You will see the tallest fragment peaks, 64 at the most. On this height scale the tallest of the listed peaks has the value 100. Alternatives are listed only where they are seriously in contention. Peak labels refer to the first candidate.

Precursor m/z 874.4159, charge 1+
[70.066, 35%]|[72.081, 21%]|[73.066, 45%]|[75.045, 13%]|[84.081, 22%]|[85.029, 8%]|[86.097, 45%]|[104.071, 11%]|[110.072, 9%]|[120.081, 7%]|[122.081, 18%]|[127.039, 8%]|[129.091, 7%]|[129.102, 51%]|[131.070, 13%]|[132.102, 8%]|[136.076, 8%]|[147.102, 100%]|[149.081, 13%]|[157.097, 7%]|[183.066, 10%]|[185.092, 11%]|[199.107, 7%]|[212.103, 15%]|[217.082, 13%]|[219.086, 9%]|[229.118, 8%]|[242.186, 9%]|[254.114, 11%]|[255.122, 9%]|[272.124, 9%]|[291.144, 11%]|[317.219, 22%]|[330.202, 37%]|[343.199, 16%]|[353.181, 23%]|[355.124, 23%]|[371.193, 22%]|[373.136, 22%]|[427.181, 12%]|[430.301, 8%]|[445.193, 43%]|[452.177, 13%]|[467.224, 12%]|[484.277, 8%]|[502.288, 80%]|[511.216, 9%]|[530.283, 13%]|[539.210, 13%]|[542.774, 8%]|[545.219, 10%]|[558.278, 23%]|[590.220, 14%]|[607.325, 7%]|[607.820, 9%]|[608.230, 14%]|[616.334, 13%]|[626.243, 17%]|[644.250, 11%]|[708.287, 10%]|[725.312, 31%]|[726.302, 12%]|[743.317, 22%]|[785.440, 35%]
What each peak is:
y1 +L: 132.102
y5: 502.288
y6 +N: 616.334
b3 +EEN: 373.136
b6 +PSS: 644.250
b7 +V: 743.317
y5-H2O: 484.277
b4-H2O: 452.177
b5-H2O: 539.210
b6-H2O: 626.243
b7-H2O: 725.312
b7-NH3: 726.302
internal PSS-H2O: 254.114
internal PSS: 272.124
internal PSSV: 371.193
imm. P: 70.066
imm. V: 72.081
imm. L/I: 86.097
Plausible peptides:
1. EENPSSVL (99%)
Chemical formula: C36H59N9O16
Monoisotopic mass: 873.4080 Da
Explained intensity: 33%
Cleavages seen: 4 of 7
Protein match: Glucocorticoid receptor (NR3C1, P04150)
Protein positions: 12-19
Neutral mass: 873.409 Da

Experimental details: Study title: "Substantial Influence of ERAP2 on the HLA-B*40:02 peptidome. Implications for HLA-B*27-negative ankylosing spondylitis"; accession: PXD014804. This one is from Homo sapiens. Recorded for this sample: strain: HMy2.C1R transfected with HLA-B*40:02; material: B lymphoblastoid cells; extract: HLA class I-bound peptides (W6/32 immunoaffinity, acid elution). Digestion enzyme: none used. Fragment spectra were generated by HCD and measured on Q Exactive.